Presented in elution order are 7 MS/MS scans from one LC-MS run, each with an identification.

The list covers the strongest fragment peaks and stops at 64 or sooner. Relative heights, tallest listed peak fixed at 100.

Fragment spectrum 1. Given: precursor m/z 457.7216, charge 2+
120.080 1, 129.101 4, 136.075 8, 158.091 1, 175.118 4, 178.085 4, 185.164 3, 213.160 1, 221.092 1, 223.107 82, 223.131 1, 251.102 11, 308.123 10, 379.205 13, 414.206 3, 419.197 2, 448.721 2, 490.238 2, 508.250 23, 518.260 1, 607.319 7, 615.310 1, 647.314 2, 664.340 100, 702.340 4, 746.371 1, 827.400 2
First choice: SYGVEGFR
Probability: 0.99
Ion assignments:
- immonium F, 120.080
- immonium Y, 136.075
- y1-NH3, 158.091
- y1, 175.118
- internal YG, 221.092
- a2, 223.107
- b2, 251.102
- b3, 308.123
- y3, 379.205
- y7 2+, 414.206
- y4-H2O, 490.238
- y4, 508.250
- y5, 607.319
- y6-NH3, 647.314
- y6, 664.340
- y7, 827.400

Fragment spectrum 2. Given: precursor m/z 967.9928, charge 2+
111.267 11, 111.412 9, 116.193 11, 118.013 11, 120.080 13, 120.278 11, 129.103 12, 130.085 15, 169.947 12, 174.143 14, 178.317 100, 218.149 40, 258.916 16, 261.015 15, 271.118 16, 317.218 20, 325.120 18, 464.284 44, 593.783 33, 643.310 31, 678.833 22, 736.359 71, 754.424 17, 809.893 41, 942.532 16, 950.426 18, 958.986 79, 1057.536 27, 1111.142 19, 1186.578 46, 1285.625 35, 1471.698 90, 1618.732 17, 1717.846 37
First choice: RPIASGTASTDEVADFVAK
Probability: 0.90
Ion assignments:
- immonium F, 120.080
- y1-H2O, 129.103
- y1-NH3, 130.085
- y2, 218.149
- y3, 317.218
- y4, 464.284
- b12 2+, 593.783
- b13 2+, 643.310
- b14 2+, 678.833
- b15 2+, 736.359
- b8, 754.424
- b16 2+, 809.893
- p-H2O 2+, 958.986
- b11, 1057.536
- b12, 1186.578
- b13, 1285.625
- b15, 1471.698
- b17, 1717.846

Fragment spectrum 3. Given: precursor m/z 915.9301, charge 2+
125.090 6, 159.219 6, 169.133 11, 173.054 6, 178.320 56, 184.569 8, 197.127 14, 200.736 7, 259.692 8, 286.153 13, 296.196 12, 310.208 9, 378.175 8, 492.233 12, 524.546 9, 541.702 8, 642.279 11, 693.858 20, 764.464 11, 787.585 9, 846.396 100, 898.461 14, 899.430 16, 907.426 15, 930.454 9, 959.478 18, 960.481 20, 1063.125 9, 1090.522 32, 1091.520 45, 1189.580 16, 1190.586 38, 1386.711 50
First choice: GDEGSPVVMLPGAEGSGGSK
Probability: 0.90
Ion assignments:
- b2, 173.054
- internal PVV, 296.196
- y6, 492.233
- b7, 642.279
- y10, 846.396
- p-NH3 2+, 907.426
- y11, 959.478
- y11 13C, 960.481
- y12, 1090.522
- y13, 1189.580

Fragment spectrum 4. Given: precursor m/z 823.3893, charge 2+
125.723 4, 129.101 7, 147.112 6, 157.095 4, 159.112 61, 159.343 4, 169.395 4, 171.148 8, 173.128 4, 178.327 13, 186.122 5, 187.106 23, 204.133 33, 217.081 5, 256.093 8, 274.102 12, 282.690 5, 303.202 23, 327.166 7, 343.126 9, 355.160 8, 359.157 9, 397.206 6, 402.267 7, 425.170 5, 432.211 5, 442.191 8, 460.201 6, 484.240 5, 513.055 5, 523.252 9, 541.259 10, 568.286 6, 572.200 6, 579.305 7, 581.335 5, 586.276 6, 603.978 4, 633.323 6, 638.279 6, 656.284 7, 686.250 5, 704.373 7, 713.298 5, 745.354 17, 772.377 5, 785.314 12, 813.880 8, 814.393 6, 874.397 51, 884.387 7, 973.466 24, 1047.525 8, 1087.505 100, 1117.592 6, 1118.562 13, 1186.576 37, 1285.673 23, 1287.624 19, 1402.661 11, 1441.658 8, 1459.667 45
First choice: SVGDTVNVEC[Nethylmaleimide]DVVGK
Probability: 0.99
Ion assignments:
- y1-H2O, 129.101
- y1, 147.112
- internal VG, 157.095
- a2, 159.112
- y2-H2O, 186.122
- b2, 187.106
- y2, 204.133
- internal DT, 217.081
- internal GDT-H2O, 256.093
- internal GDT, 274.102
- y3, 303.202
- b4, 359.157
- y4, 402.267
- a5, 432.211
- b5-H2O, 442.191
- b5, 460.201
- b6-H2O, 541.259
- internal VEC[Nethylmaleimide]D, 572.200
- b7-NH3, 656.284
- y6, 745.354
- b8, 772.377
- p-H2O 2+, 814.393
- y7, 874.397
- b9-NH3, 884.387
- y8, 973.466
- y9, 1087.505
- y10, 1186.576
- y11, 1287.624
- y12, 1402.661
- y13-H2O, 1441.658
- y13, 1459.667

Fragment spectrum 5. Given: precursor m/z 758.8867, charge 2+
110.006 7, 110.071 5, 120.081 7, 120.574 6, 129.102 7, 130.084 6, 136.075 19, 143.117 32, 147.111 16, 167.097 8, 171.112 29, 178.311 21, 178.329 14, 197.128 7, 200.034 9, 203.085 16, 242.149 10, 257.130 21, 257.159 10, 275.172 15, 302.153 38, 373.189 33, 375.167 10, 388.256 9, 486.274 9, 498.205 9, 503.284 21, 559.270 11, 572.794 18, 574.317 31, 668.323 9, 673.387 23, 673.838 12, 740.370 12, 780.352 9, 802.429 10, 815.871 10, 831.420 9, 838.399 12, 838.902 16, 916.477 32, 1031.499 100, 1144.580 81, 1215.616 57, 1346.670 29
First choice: AVMALDNEVADLQK
Probability: 0.99
Ion assignments:
- y1-H2O, 129.102
- y1-NH3, 130.084
- a2, 143.117
- y1, 147.111
- b2, 171.112
- internal MA, 203.085
- internal LQ, 242.149
- y2-H2O, 257.159
- y2, 275.172
- b3, 302.153
- b4, 373.189
- y3, 388.256
- b5, 486.274
- y4, 503.284
- y10 2+, 572.794
- y5, 574.317
- y6, 673.387
- y12 2+, 673.838
- y7, 802.429
- y8, 916.477
- y9, 1031.499
- y10, 1144.580
- y11, 1215.616
- y12, 1346.670

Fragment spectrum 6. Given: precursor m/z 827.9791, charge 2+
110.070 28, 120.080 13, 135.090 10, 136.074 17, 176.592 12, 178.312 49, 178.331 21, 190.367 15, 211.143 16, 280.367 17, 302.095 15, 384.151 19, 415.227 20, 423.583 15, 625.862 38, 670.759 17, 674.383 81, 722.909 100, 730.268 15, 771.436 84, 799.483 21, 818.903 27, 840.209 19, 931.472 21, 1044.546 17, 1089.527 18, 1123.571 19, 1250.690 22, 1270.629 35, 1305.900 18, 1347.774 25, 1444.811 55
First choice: IPPPPPTASGVLLPNGK
Probability: 0.90
Ion assignments:
- b2, 211.143
- y4, 415.227
- y13 2+, 625.862
- y14 2+, 674.383
- y15 2+, 722.909
- b8, 771.436
- y13, 1250.690
- y14, 1347.774
- y15, 1444.811

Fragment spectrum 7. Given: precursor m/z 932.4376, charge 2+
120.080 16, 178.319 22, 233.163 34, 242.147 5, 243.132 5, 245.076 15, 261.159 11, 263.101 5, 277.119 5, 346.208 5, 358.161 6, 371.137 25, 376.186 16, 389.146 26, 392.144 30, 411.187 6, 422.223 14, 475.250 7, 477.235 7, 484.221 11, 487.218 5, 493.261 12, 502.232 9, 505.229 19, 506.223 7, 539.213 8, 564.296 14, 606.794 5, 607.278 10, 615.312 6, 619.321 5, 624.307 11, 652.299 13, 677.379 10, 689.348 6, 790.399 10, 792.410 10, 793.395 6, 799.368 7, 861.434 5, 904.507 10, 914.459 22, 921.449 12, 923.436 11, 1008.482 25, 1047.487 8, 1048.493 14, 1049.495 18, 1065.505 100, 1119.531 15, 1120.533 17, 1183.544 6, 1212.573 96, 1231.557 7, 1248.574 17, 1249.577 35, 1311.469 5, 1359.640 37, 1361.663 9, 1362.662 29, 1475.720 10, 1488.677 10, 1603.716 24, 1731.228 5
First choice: LFDEFFGSEDLAASSTK
Probability: 0.99
Ion assignments:
- immonium F, 120.080
- a2, 233.163
- internal DE, 245.076
- b2, 261.159
- internal FD, 263.101
- internal EF, 277.119
- internal EDL, 358.161
- b3, 376.186
- internal FDE, 392.144
- y4, 422.223
- y5-H2O, 475.250
- a4, 477.235
- b4-H2O, 487.218
- y5, 493.261
- b4, 505.229
- internal FDEF, 539.213
- y6, 564.296
- y12 2+, 606.794
- b5, 652.299
- y7, 677.379
- y8, 792.410
- b6, 799.368
- y9, 921.449
- p-H2O 2+, 923.436
- y10, 1008.482
- y11-H2O, 1047.487
- y11-NH3, 1048.493
- y11-NH3 13C, 1049.495
- y11, 1065.505
- y12, 1212.573
- y13, 1359.640
- y14, 1488.677
- y15, 1603.716

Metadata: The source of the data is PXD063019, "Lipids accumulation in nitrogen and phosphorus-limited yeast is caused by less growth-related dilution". Species listed for the study: Yarrowia lipolytica and Rhodotorula toruloides. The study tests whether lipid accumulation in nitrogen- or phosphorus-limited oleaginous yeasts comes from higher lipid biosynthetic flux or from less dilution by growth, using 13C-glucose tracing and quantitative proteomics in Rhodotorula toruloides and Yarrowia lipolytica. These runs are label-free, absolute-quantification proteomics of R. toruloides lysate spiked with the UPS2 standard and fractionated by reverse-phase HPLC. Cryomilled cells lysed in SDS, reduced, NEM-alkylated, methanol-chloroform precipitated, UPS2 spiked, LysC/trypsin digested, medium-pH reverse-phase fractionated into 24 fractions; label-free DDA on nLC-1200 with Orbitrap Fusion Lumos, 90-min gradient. Sample details: strain: IFO0880; material: cells; method: label-free data-dependent acquisition, Orbitrap Fusion Lumos. Protease: trypsin. Dissociation method: HCD.